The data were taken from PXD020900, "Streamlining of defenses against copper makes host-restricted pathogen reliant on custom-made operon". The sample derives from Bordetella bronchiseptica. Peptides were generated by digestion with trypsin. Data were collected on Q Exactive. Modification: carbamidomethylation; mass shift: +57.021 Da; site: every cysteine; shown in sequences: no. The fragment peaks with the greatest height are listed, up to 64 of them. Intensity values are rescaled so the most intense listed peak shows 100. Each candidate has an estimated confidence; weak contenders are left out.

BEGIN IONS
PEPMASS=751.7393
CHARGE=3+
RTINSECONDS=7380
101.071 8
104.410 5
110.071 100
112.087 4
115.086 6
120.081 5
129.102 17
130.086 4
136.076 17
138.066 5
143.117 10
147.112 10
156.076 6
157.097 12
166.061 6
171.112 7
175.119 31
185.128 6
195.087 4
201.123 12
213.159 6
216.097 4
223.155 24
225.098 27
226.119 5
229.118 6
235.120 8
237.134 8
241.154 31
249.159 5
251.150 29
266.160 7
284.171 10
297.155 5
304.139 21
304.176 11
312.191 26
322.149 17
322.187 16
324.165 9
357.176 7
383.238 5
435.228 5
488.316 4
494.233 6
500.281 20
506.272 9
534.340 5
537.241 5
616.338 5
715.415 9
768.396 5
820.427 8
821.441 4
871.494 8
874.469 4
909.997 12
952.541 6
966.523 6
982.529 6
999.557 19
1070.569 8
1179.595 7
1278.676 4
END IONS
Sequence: SPHLALVHGNIDPERETLVR 90%
Calculated monoisotopic mass: 2252.2026 Da
Cleavages seen: 7 of 19
Taxon: Bordetella bronchiseptica
Neutral mass: 2252.196 Da
Residues the ladder does not order: S1-H3, L6-V7, H8-D12, P13-E16, T17-V19
Labelled peaks: 110.07 is imm(H), 112.09 is imm(R-NH3), 157.10 is a(2), 175.12 is y(1), 304.14 is b(3)-H2O, 322.15 is b(3), 322.19 is internal-HLA, 435.23 is b(4), 488.32 is y(4), 500.28 is y(8)++, 506.27 is b(5), 768.40 is y(13)++, 874.47 is y(15)++, 910.00 is y(16)++, 966.52 is y(17)++, 982.53 is y(8)-NH3, 999.56 is y(8)